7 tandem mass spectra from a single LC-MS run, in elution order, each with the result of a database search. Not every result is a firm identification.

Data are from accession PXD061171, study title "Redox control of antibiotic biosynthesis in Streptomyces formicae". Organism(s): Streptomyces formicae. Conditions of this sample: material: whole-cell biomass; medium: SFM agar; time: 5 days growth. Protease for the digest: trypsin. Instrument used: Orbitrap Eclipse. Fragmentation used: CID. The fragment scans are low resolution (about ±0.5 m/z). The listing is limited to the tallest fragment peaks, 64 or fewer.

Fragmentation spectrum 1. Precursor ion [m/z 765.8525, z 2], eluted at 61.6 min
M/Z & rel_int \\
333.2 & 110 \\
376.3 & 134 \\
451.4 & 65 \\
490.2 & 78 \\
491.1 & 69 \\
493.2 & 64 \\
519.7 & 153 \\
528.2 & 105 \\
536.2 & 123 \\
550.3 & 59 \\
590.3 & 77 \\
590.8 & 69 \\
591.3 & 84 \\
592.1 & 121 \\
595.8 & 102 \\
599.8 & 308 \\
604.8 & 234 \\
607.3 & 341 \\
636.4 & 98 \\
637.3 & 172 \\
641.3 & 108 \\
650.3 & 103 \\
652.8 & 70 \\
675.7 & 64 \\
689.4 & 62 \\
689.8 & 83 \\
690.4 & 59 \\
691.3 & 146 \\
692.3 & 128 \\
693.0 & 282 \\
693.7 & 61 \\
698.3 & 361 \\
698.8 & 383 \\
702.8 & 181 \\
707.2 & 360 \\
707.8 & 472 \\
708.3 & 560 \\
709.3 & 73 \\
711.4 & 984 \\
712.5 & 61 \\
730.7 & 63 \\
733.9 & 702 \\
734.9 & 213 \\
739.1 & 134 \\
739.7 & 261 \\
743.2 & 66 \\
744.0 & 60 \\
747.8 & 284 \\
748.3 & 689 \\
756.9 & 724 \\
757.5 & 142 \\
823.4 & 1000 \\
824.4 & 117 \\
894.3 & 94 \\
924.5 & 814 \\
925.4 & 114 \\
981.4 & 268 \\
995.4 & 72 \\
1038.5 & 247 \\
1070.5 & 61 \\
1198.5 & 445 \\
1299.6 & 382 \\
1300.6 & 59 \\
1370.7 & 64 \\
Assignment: [TMTpro]-AC[Carbamidomethyl]TWTGGC[Carbamidomethyl]TNV 99%
Calculated monoisotopic mass: 1529.6927 Da | Precursor error: -1.5 ppm | Precursor neutral mass: 1529.690 Da
Peaks accounted for:
| m/z | ion |
|---|---|
| 333.2 | y_3 |
| 376.3 | b_1 |
| 493.2 | y_4 |
| 536.2 | b_2 |
| 550.3 | y_5 |
| 590.3 | y_6-NH3 |
| 607.3 | y_6 |
| 637.3 | b_3 |
| 691.3 | y_7-NH3 |
| 708.3 | y_7 |
| 709.3 | y_7 isotope |
| 756.9 | prec-H2O^2 |
| 823.4 | b_4 |
| 824.4 | b_4 isotope |
| 894.3 | y_8 |
| 924.5 | b_5 |
| 925.4 | b_5 isotope |
| 981.4 | b_6 |
| 995.4 | y_9 |
| 1038.5 | b_7 |
| 1198.5 | b_8 |
| 1299.6 | b_9 |
| 1300.6 | b_9 isotope |

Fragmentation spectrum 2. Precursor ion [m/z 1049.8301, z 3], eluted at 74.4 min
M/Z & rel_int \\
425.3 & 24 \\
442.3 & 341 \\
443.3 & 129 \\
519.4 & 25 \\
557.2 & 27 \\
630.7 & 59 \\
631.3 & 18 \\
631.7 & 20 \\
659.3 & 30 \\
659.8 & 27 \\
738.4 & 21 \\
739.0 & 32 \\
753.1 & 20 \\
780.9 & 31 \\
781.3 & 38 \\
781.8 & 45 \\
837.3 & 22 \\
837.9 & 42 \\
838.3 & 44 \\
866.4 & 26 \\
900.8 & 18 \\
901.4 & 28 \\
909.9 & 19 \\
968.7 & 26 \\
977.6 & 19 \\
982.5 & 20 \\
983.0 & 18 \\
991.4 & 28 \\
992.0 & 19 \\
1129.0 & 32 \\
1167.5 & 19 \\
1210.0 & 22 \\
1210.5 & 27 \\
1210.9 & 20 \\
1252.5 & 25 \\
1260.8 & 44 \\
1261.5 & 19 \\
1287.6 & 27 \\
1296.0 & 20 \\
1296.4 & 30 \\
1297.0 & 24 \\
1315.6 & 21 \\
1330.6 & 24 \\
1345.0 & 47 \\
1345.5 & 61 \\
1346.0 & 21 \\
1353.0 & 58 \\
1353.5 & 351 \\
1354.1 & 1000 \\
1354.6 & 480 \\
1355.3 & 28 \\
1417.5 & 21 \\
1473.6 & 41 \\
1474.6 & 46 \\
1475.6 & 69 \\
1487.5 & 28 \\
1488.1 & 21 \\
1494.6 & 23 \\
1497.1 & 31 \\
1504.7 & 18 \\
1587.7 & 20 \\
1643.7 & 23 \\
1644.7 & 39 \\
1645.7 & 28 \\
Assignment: [TMTpro]-VDTSVTSHEGWGLGSYC[Carbamidomethyl]N[Deamidated]YTADPGIR 70%
Precursor neutral mass: 3146.468 Da
Peaks accounted for:
| m/z | ion |
|---|---|
| 425.3 | y_4-NH3 |
| 442.3 | y_4 |
| 443.3 | y_4 isotope |
| 519.4 | b_2 |
| 557.2 | y_5 |
| 780.9 | b_12^2 |
| 1167.5 | y_10 |
| 1210.0 | b_19^2 |
| 1296.0 | b_21^2 |
| 1330.6 | y_11 |
| 1354.1 | b_22^2 |
| 1417.5 | y_12 |
| 1474.6 | y_13 |
| 1587.7 | y_14 |
| 1644.7 | y_15 |
| 1645.7 | y_15 isotope |

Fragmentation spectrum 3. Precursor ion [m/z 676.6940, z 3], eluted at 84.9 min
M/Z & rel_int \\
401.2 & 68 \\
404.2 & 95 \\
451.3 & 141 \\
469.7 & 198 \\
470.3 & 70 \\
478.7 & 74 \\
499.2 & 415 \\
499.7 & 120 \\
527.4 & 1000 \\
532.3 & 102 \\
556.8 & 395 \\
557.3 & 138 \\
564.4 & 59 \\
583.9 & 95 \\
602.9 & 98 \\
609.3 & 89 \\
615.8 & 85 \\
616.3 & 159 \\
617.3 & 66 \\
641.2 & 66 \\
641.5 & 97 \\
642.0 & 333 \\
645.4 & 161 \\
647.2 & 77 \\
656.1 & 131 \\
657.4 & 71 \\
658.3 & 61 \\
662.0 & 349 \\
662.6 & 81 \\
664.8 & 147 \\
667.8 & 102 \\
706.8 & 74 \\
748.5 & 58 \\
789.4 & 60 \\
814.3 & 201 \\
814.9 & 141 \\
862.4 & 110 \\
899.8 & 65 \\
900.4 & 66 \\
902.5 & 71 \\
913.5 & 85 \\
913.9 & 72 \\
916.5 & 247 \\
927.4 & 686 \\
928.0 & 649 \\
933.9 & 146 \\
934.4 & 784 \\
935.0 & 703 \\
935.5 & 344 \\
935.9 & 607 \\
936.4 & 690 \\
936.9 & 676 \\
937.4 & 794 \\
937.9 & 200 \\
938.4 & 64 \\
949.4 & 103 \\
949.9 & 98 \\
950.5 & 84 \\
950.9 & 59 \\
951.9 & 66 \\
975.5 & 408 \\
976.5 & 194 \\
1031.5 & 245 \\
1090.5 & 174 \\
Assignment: [TMTpro]-VQIVGDDLFVTNPER, carrying a sodium ion in place of a proton (+21.982 Da) at an undetermined site 40%
Precursor neutral mass: 2027.060 Da
Peaks accounted for:
| m/z | ion |
|---|---|
| 401.2 | y_3 |
| 404.2 | b_1 |
| 527.4 | b_7^2 |
| 532.3 | b_2 |
| 583.9 | b_8^2 |
| 616.3 | y_5 |
| 617.3 | y_5 isotope |
| 645.4 | b_3 |
| 657.4 | b_9^2 |
| 706.8 | b_10^2 |
| 748.5 | b_11-H2O^2 |
| 814.3 | b_12^2 |
| 862.4 | y_7 |
| 927.4 | b_14^2 |
| 975.5 | y_8 |
| 976.5 | y_8 isotope |
| 1090.5 | y_9 |

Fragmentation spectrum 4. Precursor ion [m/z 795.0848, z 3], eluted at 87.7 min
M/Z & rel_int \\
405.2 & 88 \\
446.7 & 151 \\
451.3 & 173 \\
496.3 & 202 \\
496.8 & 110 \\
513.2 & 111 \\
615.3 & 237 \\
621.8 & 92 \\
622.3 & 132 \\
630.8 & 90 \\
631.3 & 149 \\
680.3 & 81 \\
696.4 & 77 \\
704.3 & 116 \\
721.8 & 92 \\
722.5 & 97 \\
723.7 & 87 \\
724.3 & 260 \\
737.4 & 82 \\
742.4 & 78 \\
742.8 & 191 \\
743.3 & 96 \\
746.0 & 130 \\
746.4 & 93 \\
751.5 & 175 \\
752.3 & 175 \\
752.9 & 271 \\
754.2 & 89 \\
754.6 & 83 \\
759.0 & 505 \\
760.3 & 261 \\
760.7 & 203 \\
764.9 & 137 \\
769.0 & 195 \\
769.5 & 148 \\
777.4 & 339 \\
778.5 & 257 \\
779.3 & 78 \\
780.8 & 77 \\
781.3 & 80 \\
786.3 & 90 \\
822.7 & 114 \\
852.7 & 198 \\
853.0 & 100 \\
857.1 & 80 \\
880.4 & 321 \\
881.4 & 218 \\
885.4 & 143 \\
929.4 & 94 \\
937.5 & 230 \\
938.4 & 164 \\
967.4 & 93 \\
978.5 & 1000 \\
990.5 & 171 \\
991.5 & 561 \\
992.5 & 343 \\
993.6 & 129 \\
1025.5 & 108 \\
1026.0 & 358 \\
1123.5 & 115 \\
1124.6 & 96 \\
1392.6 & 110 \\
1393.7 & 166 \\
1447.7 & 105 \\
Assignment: [TMTpro]-FTGPQGVPTAWGPPAPIASGGN 90%
Calculated monoisotopic mass: 2382.2293 Da | Precursor error: +1.4 ppm | Precursor neutral mass: 2382.233 Da
Peaks accounted for:
| m/z | ion |
|---|---|
| 405.2 | y_5 |
| 615.3 | y_7 |
| 724.3 | b_11^2 |
| 752.9 | b_12^2 |
| 880.4 | y_10 |
| 881.4 | y_10 isotope |
| 885.4 | b_15^2 |
| 937.5 | y_11 |
| 938.4 | y_11 isotope |
| 990.5 | b_17^2 |
| 991.5 | b_7 |
| 992.5 | b_7 isotope |
| 1026.0 | b_18^2 |
| 1123.5 | y_12 |
| 1124.6 | y_12 isotope |
| 1392.6 | y_15 |

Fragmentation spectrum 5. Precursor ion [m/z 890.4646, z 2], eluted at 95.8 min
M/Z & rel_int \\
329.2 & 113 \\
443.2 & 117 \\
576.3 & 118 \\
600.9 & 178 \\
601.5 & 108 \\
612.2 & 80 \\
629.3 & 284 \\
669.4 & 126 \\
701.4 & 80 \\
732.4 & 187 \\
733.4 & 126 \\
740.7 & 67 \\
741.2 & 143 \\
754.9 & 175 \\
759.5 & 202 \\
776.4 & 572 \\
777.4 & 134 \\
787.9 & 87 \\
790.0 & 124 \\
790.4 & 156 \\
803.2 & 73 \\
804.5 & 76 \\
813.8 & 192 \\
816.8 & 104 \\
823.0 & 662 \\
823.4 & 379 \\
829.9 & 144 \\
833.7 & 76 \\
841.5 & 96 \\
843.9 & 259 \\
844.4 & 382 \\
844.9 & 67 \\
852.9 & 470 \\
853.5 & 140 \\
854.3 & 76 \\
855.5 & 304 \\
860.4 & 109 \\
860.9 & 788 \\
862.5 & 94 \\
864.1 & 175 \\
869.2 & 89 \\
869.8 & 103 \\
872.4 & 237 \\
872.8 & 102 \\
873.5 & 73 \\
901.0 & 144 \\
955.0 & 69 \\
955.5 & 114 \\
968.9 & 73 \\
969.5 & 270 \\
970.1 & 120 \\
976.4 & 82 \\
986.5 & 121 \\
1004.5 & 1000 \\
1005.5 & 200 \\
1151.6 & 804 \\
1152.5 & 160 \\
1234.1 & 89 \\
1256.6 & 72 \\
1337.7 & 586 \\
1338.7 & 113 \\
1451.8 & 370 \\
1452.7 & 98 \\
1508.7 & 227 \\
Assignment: [TMTpro]-IADAETVFWNGPVG 90%
Calculated monoisotopic mass: 1778.9164 Da | Precursor error: -1.0 ppm | Precursor neutral mass: 1778.915 Da
Peaks accounted for:
| m/z | ion |
|---|---|
| 329.2 | y_4 |
| 443.2 | y_5 |
| 576.3 | a_3 |
| 612.2 | y_6-NH3 |
| 629.3 | y_6 |
| 776.4 | y_7 |
| 777.4 | y_7 isotope |
| 804.5 | b_5 |
| 976.4 | y_9 |
| 986.5 | b_7-H2O |
| 1004.5 | b_7 |
| 1005.5 | b_7 isotope |
| 1151.6 | b_8 |
| 1152.5 | b_8 isotope |
| 1337.7 | b_9 |
| 1338.7 | b_9 isotope |
| 1451.8 | b_10 |
| 1452.7 | b_10 isotope |
| 1508.7 | b_11 |

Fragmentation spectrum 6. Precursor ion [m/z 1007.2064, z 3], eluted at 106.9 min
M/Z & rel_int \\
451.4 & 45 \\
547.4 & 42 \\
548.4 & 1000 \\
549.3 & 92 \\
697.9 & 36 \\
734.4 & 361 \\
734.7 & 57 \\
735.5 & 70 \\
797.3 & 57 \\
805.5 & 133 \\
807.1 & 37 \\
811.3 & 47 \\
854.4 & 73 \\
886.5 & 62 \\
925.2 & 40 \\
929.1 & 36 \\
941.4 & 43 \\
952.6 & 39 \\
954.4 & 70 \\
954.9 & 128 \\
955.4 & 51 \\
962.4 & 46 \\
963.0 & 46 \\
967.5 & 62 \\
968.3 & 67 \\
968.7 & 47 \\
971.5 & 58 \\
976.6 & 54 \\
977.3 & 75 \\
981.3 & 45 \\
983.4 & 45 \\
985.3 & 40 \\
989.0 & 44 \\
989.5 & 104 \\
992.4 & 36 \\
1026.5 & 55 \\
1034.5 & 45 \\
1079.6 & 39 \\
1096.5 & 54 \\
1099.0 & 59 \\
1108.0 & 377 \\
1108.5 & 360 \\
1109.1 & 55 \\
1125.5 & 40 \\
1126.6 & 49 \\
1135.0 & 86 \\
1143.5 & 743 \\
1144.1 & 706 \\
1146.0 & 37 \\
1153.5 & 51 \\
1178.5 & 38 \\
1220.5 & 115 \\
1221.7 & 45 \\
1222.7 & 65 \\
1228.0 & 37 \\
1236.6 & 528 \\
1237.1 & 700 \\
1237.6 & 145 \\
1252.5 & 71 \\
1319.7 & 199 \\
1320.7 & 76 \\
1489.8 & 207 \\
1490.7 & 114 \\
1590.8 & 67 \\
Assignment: [TMTpro]-PLFEDGASVVGLTFDAQYAWPK[TMTpro] 99%
Calculated monoisotopic mass: 3018.5988 Da | Precursor error: -0.5 ppm | Precursor neutral mass: 3018.597 Da
Peaks accounted for:
| m/z | ion |
|---|---|
| 451.4 | y_1 |
| 548.4 | y_2 |
| 549.3 | y_2 isotope |
| 734.4 | y_3 |
| 805.5 | y_4 |
| 962.4 | b_16^2 |
| 1026.5 | b_17^2 |
| 1034.5 | b_7 |
| 1079.6 | y_6-NH3 |
| 1096.5 | y_6 |
| 1108.0 | b_18^2 |
| 1135.0 | b_19-H2O^2 or b_19-NH3^2 |
| 1143.5 | b_19^2 |
| 1220.5 | b_9 |
| 1236.6 | b_20^2 |
| 1319.7 | b_10 |
| 1320.7 | b_10 isotope |
| 1489.8 | b_12 |
| 1490.7 | b_12 isotope |
| 1590.8 | b_13 |

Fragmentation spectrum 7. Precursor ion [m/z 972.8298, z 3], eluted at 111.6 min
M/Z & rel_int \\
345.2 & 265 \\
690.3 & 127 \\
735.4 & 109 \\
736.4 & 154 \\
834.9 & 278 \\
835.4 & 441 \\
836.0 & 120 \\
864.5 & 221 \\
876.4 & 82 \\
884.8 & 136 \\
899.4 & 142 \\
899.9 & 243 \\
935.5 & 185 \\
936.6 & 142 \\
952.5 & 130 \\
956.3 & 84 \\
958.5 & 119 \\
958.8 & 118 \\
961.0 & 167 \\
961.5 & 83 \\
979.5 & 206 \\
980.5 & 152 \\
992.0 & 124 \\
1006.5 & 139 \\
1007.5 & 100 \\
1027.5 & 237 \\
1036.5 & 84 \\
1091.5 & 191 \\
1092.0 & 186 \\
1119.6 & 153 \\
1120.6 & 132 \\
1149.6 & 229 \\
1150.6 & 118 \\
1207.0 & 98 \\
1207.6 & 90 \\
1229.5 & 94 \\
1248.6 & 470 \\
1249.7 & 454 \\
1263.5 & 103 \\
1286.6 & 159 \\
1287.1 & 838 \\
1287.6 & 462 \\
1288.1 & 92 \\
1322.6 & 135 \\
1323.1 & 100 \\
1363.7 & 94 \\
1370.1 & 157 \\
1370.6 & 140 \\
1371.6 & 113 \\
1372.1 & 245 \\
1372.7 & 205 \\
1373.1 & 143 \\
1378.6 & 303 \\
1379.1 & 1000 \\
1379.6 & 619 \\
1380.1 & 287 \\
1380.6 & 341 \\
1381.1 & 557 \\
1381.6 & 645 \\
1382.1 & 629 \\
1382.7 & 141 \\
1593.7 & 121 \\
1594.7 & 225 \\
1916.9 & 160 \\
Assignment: unassigned
Precursor neutral mass: 2915.468 Da